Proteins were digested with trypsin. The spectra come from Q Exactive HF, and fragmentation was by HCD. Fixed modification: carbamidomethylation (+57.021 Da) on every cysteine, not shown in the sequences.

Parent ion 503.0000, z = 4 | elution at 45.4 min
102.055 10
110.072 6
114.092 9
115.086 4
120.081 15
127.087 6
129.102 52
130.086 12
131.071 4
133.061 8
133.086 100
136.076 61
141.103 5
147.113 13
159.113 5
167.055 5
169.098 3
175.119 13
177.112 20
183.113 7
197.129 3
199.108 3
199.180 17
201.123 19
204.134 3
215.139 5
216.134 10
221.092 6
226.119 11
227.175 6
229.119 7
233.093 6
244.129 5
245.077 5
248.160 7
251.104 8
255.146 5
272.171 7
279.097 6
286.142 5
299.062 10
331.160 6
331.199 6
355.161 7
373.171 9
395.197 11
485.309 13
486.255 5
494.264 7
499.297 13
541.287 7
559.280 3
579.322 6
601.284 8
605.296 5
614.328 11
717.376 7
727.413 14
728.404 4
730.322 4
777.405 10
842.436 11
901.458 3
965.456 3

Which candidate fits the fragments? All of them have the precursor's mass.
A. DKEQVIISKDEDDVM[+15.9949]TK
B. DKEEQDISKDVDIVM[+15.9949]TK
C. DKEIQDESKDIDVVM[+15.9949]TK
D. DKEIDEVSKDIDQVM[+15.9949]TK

DKEIDEVSKDIDQVM[+15.9949]TK, listed as D. The counts of b and y ions that match are 6 for A, 6 for B, 7 for C and 10 for D.

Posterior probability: 99%
Annotation:
ion	m/z
y1-18	129.102
y1	147.113
y1-17	130.086
y3	395.197
b2-18	226.119
Imm-E	102.055
a2	216.134
b3	373.171
b5	601.284
b3-18	355.161
y4	494.264
y2	248.160
y3-64	331.199
b4	486.255
y5-17	605.296
b2	244.129
b6	730.322
y8-64	901.458
y8	965.456